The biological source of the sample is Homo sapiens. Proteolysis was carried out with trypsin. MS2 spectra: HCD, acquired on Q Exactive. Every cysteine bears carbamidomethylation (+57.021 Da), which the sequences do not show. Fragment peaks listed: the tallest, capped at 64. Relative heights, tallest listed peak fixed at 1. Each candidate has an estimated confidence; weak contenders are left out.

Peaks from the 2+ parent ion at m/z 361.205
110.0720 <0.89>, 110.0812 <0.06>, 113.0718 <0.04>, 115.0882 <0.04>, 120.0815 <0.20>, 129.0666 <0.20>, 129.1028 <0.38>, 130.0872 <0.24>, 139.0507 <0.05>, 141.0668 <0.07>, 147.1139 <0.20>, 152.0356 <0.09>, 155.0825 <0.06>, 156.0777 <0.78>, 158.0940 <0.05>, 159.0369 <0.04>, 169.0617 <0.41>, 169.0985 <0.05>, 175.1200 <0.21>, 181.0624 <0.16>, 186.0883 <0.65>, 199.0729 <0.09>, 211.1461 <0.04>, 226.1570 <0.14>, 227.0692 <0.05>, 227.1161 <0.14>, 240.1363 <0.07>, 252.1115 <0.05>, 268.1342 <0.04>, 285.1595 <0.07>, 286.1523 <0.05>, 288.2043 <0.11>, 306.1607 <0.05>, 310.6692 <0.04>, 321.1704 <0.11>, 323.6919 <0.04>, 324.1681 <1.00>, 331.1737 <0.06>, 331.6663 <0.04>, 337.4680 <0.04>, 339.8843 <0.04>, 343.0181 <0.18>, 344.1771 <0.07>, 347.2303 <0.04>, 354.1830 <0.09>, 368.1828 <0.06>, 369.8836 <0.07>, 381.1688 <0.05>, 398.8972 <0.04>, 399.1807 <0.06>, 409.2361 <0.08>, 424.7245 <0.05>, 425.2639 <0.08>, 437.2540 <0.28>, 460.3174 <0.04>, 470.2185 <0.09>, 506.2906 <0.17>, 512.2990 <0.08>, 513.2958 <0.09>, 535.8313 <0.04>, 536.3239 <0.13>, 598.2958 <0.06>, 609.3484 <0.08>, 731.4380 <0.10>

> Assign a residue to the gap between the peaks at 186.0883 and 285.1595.
Observed difference: 99.0712. Matching residue: valine (V). Residue mass: 99.0684.

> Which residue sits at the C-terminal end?
Residue: histidine (H).

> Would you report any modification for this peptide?
No, nothing to report.

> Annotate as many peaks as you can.
* 156.0777 = y(1)
* 227.1161 = y(2)
* 324.1681 = y(3)
* 437.2540 = y(4)
* 536.3239 = y(5)
* 186.0883 = b(2)
* 285.1595 = b(3)
* 306.1607 = y(3)-H2O
* 169.0617 = b(2)-NH3
* 268.1342 = b(3)-NH3
* 158.0940 = a(2)
* 169.0985 = int PA
* 211.1461 = int LP
* 110.0720 = Imm-H

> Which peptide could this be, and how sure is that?
1. GQVLPAH (0.98)

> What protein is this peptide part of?
Acetyl-CoA carboxylase 1 (ACACA, Q13085), residues 658 to 664.

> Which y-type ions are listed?
y1, y2, y3, y4 and y5.